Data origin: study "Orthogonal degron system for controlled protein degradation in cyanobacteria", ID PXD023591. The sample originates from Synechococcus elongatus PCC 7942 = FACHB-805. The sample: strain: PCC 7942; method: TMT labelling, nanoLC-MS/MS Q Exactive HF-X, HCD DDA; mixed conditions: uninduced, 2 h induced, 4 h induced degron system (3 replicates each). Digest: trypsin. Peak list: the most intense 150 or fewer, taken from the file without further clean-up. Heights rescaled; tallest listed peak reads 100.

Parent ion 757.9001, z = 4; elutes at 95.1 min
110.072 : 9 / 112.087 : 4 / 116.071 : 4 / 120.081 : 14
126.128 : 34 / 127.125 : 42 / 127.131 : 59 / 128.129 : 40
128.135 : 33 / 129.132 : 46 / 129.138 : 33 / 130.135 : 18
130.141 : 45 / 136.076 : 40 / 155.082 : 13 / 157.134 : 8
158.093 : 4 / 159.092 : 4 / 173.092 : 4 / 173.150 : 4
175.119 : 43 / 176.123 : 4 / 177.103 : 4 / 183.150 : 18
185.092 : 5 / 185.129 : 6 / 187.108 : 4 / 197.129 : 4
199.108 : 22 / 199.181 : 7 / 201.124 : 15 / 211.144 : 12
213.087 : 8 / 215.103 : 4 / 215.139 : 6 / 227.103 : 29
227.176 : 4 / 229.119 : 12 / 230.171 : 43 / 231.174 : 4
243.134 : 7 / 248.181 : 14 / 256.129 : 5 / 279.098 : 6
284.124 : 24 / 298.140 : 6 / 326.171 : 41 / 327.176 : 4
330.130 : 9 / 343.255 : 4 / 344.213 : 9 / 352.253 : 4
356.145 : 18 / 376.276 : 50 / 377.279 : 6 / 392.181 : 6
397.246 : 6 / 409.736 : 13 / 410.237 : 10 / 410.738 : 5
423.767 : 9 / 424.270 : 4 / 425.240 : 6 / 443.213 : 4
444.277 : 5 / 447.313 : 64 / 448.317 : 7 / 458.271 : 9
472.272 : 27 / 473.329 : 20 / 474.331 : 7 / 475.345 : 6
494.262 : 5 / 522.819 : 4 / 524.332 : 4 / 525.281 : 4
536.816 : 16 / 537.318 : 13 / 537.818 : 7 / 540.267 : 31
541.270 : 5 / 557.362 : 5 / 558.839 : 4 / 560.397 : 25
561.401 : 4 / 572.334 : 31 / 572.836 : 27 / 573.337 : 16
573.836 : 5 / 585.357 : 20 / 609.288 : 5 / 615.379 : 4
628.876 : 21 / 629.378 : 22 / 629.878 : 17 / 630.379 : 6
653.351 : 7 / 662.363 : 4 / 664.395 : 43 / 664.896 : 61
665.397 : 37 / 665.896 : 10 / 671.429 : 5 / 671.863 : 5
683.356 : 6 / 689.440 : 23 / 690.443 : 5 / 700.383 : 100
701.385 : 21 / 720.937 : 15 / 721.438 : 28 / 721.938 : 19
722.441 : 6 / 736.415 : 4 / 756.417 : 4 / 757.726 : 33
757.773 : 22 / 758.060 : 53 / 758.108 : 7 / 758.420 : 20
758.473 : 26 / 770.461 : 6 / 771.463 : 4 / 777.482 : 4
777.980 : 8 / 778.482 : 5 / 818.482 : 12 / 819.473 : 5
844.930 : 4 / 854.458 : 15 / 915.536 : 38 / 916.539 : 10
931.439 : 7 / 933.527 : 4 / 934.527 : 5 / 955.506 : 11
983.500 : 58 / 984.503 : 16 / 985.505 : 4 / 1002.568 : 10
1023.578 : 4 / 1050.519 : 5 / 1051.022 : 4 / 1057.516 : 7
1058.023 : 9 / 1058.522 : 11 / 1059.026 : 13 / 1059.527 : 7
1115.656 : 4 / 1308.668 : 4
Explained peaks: 376.276 is y1 +K(tmt) | 447.313 is y2 +A | 560.397 is y3 +L | 689.440 is y4 +E | 818.482 is y5 +E | 915.536 is y6 +P | 458.271 is y6^2 | 1002.568 is y7 +S | 1115.656 is y8 +L | 344.213 is b1 +(tmt)-N | 472.272 is b2 +Q | 585.357 is b3 +I | 700.383 is b4 +D | 854.458 is b6 +PG | 983.500 is b7 +E | 1308.668 is b10 +PLD | 671.429 is y4-H2O | 683.356 is b4-NH3 | 444.277 is a2 | 557.362 is a3 | 955.506 is a7 | 284.124 is internal-PGE | 326.171 is internal-IDP | 330.130 is internal-DVD | 356.145 is internal-PEE | 392.181 is internal-DIY | 425.240 is internal-PLDV | 443.213 is internal-LDVD | 494.262 is internal-PGEPL | 540.267 is internal-PLDVD | 609.288 is internal-PGEPLD | 653.351 is internal-PLDVDI | 136.076 is imm. Y | 230.171 is cleaved tag | 126.128 is reporter | 127.125 is reporter | 127.131 is reporter | 128.129 is reporter | 128.135 is reporter | 129.132 is reporter | 129.138 is reporter | 130.135 is reporter | 130.141 is reporter | 231.174 is cleaved tag M+1 | 327.176 is internal-IDP M+1 | 377.279 is y1 M+1 | 448.317 is y2 M+1 | 541.270 is internal-PLDVD M+1 | 561.401 is y3 M+1 | 690.443 is y4 M+1 | 701.385 is b4 M+1 | 916.539 is y6 M+1 | 984.503 is b7 M+1 | 985.505 is b7 M+2
First choice: (tmt)-NQIDPGEPLDVDIYDLSPEELAK(tmt) (prob. 0.99)
PTMs: a TMT 6/10/11-plex tag on the N-terminus and a TMT 6/10/11-plex tag on K23
Chemical formula: C129[13C]8H216N28[15N]2O46
Monoisotopic mass: 3027.5694 Da
Protein: Glutamine synthetase (Synpcc7942_2156, Q31L83)
Position in protein: 388-410
Species: Synechococcus elongatus
Precursor neutral mass: 3027.571 Da
Residues whose order the peaks leave open: P5-G6, P8-D10, V11-D15